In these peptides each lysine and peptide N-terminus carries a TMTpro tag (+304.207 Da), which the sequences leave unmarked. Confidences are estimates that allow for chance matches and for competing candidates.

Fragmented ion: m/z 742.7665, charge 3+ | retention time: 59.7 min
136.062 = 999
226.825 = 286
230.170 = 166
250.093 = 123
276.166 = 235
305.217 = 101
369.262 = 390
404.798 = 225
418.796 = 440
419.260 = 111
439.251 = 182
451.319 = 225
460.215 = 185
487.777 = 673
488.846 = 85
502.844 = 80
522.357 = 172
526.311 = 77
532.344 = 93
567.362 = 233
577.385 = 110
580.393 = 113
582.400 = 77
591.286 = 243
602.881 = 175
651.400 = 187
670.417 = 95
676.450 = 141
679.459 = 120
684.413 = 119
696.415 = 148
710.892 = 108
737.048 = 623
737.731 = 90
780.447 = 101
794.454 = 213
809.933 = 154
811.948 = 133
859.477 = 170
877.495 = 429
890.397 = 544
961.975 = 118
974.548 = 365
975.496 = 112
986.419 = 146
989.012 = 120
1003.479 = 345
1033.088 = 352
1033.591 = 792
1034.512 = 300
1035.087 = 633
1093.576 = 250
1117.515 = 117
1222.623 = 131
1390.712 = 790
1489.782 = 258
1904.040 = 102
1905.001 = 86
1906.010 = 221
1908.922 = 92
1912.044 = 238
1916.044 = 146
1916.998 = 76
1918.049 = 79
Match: KVPAEAYYGIHTLR [very strong]
Modifications: only the fixed ones | Molecular formula: C91[13C]14H166N22[15N]4O26 | Mass error: -1.8 ppm | Explained intensity: 24% | Protein's organism: Bdellovibrio bacteriovorus | Order not fixed by the main ion series: P3-A4, H11-R14
Peaks accounted for: 305.217: cleaved tag; 369.262: b1++; 418.796: b2++; 502.844: b4++; 526.311: y4; 567.362: b5++; 602.881: b6++; 684.413: b7++; 696.415: y6; 794.454: b9++; 859.477: y7; 1093.576: y9; 1222.623: y10; 1390.712: y12; 1489.782: y13

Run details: Biological source: Bdellovibrio bacteriovorus HD100. Sample conditions: strain: HD100 and K-12 MG1655; material: cell pellet; genotype: wild type; medium: Ca/HEPES buffer. Protease used: trypsin. The instrument in this experiment was Orbitrap Fusion Lumos.